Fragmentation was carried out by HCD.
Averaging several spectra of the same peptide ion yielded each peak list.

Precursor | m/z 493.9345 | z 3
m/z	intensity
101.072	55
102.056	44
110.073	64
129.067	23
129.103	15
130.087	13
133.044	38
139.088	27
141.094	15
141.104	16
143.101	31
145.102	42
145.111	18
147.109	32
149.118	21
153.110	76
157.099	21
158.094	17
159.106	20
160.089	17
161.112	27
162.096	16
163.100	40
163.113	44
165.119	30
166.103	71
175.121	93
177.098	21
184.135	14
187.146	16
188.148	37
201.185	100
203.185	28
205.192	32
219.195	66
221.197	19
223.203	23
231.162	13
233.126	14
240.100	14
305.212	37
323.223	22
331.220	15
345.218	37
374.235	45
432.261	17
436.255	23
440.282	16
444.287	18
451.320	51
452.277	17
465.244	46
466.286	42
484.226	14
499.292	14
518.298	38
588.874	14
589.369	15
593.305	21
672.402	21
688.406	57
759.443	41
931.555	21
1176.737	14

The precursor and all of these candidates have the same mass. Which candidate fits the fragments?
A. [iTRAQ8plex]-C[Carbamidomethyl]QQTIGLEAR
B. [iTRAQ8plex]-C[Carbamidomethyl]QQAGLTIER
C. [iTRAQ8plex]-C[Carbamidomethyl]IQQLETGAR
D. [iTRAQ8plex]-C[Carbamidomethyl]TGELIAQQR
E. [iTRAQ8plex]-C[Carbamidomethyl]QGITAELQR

B
Series b and y, matched ions: 4 for A, 6 for B, 2 for C, 2 for D and 3 for E.

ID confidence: confident, 99%
Marked peaks: 175.121 y1; 518.298 y4; 688.406 y6; 759.443 y7; 465.244 b1; 593.305 b2; 158.094 y1-NH3; 101.072 imm(Q); 102.056 imm(E); 133.044 imm(C(cam)); 305.212 cleaved tag